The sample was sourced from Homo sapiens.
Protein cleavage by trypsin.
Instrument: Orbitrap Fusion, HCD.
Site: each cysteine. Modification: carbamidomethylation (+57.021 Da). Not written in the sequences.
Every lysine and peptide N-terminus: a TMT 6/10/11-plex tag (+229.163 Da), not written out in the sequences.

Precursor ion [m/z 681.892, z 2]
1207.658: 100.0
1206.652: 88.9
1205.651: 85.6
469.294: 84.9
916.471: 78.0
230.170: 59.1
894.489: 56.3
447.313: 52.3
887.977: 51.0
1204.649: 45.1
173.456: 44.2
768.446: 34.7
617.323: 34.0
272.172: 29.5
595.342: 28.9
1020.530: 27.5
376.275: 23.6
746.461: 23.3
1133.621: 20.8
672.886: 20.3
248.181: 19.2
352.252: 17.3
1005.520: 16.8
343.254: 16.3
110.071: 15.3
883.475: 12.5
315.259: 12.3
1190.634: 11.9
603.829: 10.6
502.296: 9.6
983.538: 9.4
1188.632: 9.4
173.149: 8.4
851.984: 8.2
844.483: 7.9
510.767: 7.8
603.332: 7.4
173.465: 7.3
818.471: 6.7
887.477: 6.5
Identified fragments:
376.275 → y1
447.313 → y2
768.446 → y5
883.475 → y6
1020.530 → y7
510.767 → y7^2+
343.254 → b1
595.342 → b3
916.471 → b6
315.259 → a1
672.886 → precursor-H2O^2+
110.071 → imm H
230.170 → tag ion
Assignment: LHDALDAK with a sodium ion in place of a proton (+21.982 Da); the site is not settled
Confidence in the match: 90%
Runners-up: none close
From protein: Fumarate hydratase, mitochondrial (FH, P07954); Protein's organism: Homo sapiens